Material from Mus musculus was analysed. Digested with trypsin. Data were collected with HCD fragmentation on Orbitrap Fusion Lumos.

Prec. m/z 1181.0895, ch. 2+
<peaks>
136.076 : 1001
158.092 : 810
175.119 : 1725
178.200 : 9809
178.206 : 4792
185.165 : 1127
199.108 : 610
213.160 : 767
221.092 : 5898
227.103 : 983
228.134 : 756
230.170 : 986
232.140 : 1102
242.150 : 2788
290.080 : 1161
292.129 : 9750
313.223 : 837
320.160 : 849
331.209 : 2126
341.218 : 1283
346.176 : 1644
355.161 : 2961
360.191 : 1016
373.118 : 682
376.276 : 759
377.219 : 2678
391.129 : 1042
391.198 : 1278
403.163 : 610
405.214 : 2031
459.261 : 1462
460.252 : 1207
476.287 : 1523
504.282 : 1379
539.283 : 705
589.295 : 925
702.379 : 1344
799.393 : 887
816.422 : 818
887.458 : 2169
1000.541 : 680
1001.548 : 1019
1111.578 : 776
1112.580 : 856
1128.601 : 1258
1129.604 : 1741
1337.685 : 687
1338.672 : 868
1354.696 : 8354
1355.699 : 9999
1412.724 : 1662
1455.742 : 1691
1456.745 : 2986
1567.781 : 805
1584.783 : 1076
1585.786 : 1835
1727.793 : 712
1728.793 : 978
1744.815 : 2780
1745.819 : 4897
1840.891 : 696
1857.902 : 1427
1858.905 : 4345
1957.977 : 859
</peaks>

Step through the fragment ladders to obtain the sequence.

The 2+ precursor ion, m/z 1181.0895, has neutral mass 2360.164 Da.

The y series is read from the C-terminus and starts from water plus a proton (19.018):
y1 175.119: +156.101 = R
y2 232.140: +57.021 = G
y3 331.209: +99.069 = V
y4 460.252: +129.043 = E
y5 589.295: +129.043 = E
y6 702.379: +113.084 = L/I
y7 816.422: +114.043 = N
y8 887.458: +71.036 = A
y9 1000.541: +113.083 = L/I
y10 1128.601: +128.060 = Q
y12 1354.696: +226.095 = tentatively E + P, order unknown
y13 1455.742: +101.046 = T
y14 1584.783: +129.041 = E
y15 1744.815: +160.032 = C(+57.02)
y16 1857.902: +113.087 = L/I
Interval from the last y ion to the full peptide (MH+): 503.27 = an unresolved gap

b series, read from the N-terminus, starting from a proton (1.007):
b2 221.092: +220.085 = tentatively G + Y, order unknown
b3 292.129: +71.037 = A
b4 405.214: +113.085 = L/I
b5 504.282: +99.068 = V

These singly charged ions give only part of the sequence: <220.085>ALVLC[Carbamidomethyl]ET<226.095>QLANLEEVGR. Leu and Ile weigh the same, so both are written L.

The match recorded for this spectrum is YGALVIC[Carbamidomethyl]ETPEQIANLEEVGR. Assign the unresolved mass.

The gap of 220.085 is YG, calculated 220.085.
The gap of 226.095 is PE, calculated 226.095.
Peptide mass: 2360.168 Da (calculated).

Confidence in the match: 0.99
Ions assigned: 175.119 (y1); 232.140 (y2); 331.209 (y3); 460.252 (y4); 589.295 (y5); 702.379 (y6); 816.422 (y7); 887.458 (y8); 1000.541 (y9); 1128.601 (y10); 1354.696 (y12); 1455.742 (y13); 1584.783 (y14); 1744.815 (y15); 1857.902 (y16); 221.092 (b2); 292.129 (b3); 405.214 (b4); 504.282 (b5); 158.092 (y1-NH3); 799.393 (y7-NH3); 1111.578 (y10-NH3); 1727.793 (y15-NH3); 1840.891 (y16-NH3); 377.219 (a4); 476.287 (a5); 185.165 (internal-LV-CO); 199.108 (internal-TP); 213.160 (internal-LV); 227.103 (internal-PE); 228.134 (internal-NL); 242.150 (internal-QI); 290.080 (internal-C[Carbamidomethyl]E); 341.218 (internal-GALV); 355.161 (internal-PEQ); 373.118 (internal-C[Carbamidomethyl]ET-H2O); 391.129 (internal-C[Carbamidomethyl]ET); 403.163 (internal-IC[Carbamidomethyl]E); 539.283 (internal-PEQIA); 136.076 (immonium Y); 1112.580 (y10-NH3 13C); 1129.604 (y10 13C); 1355.699 (y12 13C); 1456.745 (y13 13C); 1585.786 (y14 13C); 1728.793 (y15-NH3 13C); 1745.819 (y15 13C)